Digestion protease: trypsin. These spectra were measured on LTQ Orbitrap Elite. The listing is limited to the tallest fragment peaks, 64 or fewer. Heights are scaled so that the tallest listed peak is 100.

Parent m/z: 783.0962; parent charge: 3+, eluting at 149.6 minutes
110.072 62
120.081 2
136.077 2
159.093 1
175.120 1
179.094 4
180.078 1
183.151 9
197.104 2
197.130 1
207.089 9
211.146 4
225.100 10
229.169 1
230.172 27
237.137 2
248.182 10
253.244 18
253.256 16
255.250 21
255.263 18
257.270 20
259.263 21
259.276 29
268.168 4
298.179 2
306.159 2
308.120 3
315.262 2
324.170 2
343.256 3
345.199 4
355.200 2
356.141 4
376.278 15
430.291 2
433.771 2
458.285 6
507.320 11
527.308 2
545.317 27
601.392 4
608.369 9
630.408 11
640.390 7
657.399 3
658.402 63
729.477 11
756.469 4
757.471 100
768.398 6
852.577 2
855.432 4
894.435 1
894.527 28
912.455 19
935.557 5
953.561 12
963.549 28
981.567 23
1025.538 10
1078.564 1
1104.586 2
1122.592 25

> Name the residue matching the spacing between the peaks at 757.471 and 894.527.
The peaks are 137.056 apart, matching histidine (H) with residue mass 137.059.

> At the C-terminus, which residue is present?
Lysine (K)

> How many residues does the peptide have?
Peptide length = 17 residues.

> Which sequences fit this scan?
[+229.1629]-DLSLVHSMIPLGSC[+57.0215]TMK[+229.1629]
Match confidence: 99%

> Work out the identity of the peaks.
b5 at 757.471 | b4 at 658.402 | H immonium at 110.072 | b7-H2O at 963.549 | b6 at 894.527 | intact tag at 230.172 | b3 at 545.317 | y8 at 1122.592 | b7 at 981.567 | y6 at 912.455 | y1 at 376.278 | a4 at 630.408 | a5 at 729.477 | y2 at 507.320 | y7 at 1025.538 | int. HS at 225.100 | y3 at 608.369 | int. HS-H2O at 207.089 | int. IP-CO at 183.151 | b4-H2O at 640.390 | b2 at 458.285 | y4 at 768.398 | b1 at 345.199 | y5 at 855.432 | int. PLG at 268.168 | int. IP at 211.146 | int. HSM at 356.141 | b3-H2O at 527.308 | int. PLGS at 355.200 | int. HS-CO at 197.104 | int. VHS at 324.170 | int. VHS-H2O at 306.159 | a2 at 430.291 | int. VH at 237.137 | y8-H2O at 1104.586

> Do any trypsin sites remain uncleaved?
No.

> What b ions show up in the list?
b1, b2, b3, b4, b5, b6 and b7.

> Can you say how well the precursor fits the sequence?
The calculated value is m/z 783.0911, and the resulting error is +6.5 ppm.

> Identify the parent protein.
Glycine cleavage system P protein (MGAL_10B068987, A0A8B6EPE6), residues 156 to 172.